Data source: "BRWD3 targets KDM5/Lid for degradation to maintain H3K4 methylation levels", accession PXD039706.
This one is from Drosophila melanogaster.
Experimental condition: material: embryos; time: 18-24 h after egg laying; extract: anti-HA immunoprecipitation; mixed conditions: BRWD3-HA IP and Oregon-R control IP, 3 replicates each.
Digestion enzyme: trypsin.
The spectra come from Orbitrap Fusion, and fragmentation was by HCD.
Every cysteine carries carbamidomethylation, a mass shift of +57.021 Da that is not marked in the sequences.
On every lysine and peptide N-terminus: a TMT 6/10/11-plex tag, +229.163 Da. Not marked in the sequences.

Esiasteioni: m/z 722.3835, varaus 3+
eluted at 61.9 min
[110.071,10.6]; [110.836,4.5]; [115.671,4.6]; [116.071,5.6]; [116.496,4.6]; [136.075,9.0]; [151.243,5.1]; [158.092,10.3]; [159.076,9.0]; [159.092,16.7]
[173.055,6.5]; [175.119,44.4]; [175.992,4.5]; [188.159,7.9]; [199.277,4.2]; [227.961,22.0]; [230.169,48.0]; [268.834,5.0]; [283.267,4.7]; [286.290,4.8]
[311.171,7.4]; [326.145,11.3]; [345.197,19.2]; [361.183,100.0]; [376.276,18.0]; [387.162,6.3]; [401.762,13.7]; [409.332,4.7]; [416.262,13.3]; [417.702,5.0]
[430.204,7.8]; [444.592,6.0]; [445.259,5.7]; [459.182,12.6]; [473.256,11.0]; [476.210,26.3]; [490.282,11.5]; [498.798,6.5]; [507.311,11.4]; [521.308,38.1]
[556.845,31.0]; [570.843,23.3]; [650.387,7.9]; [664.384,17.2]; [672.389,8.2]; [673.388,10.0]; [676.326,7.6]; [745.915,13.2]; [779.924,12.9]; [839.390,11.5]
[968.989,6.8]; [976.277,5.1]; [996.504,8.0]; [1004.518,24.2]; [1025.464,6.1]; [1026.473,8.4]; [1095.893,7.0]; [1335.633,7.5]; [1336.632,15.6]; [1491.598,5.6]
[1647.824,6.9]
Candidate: DQKPNVWYSLN[Deamidated]GER
Chance of being right: 0.99
Molecular formula: C91[13C]8H151N23[15N]2O29; Theoretical neutral mass: 2164.1319 Da; Explained intensity: 52%; Backbone bonds with an ion: 10 of 13; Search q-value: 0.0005; Neutral mass: 2164.129 Da
Annotated peaks:
[110.071,10.6] "unassigned"; [110.836,4.5] "unassigned"; [115.671,4.6] "unassigned"; [116.071,5.6] "unassigned"; [116.496,4.6] "unassigned"; [136.075,9.0] "imm(Y)"; [151.243,5.1] "unassigned"; [158.092,10.3] "y1-17"; [159.076,9.0] "unassigned"; [159.092,16.7] "imm(W)"
[173.055,6.5] "int(N[Deamidated]G)"; [175.119,44.4] "y1"; [175.992,4.5] "unassigned"; [188.159,7.9] "unassigned"; [199.277,4.2] "unassigned"; [227.961,22.0] "unassigned"; [230.169,48.0] "intact tag"; [268.834,5.0] "unassigned"; [283.267,4.7] "unassigned"; [286.290,4.8] "unassigned"
[311.171,7.4] "int(PNV)"; [326.145,11.3] "unassigned"; [345.197,19.2] "b1"; [361.183,100.0] "y3"; [376.276,18.0] "unassigned"; [387.162,6.3] "unassigned"; [401.762,13.7] "unassigned"; [409.332,4.7] "unassigned"; [416.262,13.3] "unassigned"; [417.702,5.0] "unassigned"
[430.204,7.8] "unassigned"; [444.592,6.0] "unassigned"; [445.259,5.7] "a2"; [459.182,12.6] "y4-17"; [473.256,11.0] "b2"; [476.210,26.3] "y4"; [490.282,11.5] "unassigned"; [498.798,6.5] "unassigned"; [507.311,11.4] "unassigned"; [521.308,38.1] "b5^2"
[556.845,31.0] "unassigned"; [570.843,23.3] "b6^2"; [650.387,7.9] "unassigned"; [664.384,17.2] "unassigned"; [672.389,8.2] "unassigned"; [673.388,10.0] "unassigned"; [676.326,7.6] "y6"; [745.915,13.2] "unassigned"; [779.924,12.9] "b9-18^2"; [839.390,11.5] "y7"
[968.989,6.8] "unassigned"; [976.277,5.1] "unassigned"; [996.504,8.0] "unassigned"; [1004.518,24.2] "unassigned"; [1025.464,6.1] "y8"; [1026.473,8.4] "unassigned"; [1095.893,7.0] "unassigned"; [1335.633,7.5] "y11"; [1336.632,15.6] "unassigned"; [1491.598,5.6] "unassigned"
[1647.824,6.9] "unassigned"